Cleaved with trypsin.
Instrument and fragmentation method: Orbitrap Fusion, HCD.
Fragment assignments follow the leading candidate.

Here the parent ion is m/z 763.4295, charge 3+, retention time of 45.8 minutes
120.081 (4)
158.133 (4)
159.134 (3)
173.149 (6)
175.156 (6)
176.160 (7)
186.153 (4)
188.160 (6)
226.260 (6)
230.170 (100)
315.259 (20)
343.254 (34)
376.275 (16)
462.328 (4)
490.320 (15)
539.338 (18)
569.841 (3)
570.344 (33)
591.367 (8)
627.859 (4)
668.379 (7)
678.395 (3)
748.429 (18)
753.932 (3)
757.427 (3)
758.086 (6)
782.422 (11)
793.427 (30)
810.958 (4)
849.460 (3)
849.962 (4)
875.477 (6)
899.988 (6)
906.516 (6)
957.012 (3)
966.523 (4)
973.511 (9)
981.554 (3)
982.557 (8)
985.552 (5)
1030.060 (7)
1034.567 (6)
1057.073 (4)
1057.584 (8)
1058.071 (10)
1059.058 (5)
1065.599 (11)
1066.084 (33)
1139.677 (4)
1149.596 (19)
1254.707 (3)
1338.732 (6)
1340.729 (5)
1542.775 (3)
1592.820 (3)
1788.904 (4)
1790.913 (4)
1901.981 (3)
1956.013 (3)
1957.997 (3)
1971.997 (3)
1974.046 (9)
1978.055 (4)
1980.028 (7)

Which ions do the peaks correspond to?
tag ion	230.170
b1	343.254
y5²⁺	570.344
b5	793.427
a1	315.259
b8	1149.596
y8²⁺	748.429
y2	539.338
y1	376.275
b2	490.320
y4	782.422
y12²⁺	973.511
b3	591.367
y3	668.379
b6	906.516
y11²⁺	899.988
b11²⁺	875.477
b7	1034.567
y5	1139.677
a2	462.328
y6²⁺	627.859
y10²⁺+i	849.962
imm(F)	120.081
b10²⁺	810.958
prec-H2O³⁺	757.427
y6	1254.707
y10²⁺	849.460
b12²⁺	957.012
b4	678.395
b9²⁺	753.932

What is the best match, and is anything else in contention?
[+229.1629]-LFTSDLQDK[+229.1629]NEYK[+229.1629]
Probability correct: 0.99

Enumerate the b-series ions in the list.
b1, b2, b3, b4, b5, b6, b7, b8, b9, b10, b11 and b12.

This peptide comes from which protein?
Nucleoporin Nup37 (NUP37, Q8NFH4), residues 106 to 118.

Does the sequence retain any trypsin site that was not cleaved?
1 (after K9).